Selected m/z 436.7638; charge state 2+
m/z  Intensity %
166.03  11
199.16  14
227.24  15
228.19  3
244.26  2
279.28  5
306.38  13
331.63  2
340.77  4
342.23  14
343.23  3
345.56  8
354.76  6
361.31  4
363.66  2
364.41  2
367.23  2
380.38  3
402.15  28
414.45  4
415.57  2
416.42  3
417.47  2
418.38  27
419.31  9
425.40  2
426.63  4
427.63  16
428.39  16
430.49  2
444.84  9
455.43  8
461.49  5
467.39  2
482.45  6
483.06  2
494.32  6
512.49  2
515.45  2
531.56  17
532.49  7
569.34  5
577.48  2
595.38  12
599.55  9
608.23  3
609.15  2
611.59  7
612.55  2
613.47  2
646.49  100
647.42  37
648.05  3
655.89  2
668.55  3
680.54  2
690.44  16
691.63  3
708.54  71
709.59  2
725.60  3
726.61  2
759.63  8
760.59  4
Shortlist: {"ILDLGSVR": 0.99}
Modified residues: none
Calculated mass: 871.5127 Da
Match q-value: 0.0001
Precursor neutral mass: 871.513 Da
Ion assignments: 199.16: a2, 227.24: b2, 342.23: b3, 361.31: y3, 418.38: y4, 419.31: y4 isotope, 455.43: b4, 512.49: b5, 531.56: y5, 532.49: y5 isotope, 599.55: b6, 646.49: y6, 647.42: y6 isotope, 680.54: b7-H2O, 759.63: y7, 760.59: y7 isotope

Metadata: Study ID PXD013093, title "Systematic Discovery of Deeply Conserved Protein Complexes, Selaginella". Sample from Selaginella moellendorffii. Proteolysis was carried out with trypsin. Which instrument? Orbitrap Fusion Lumos. Expect fragment mass errors of up to 0.5 m/z.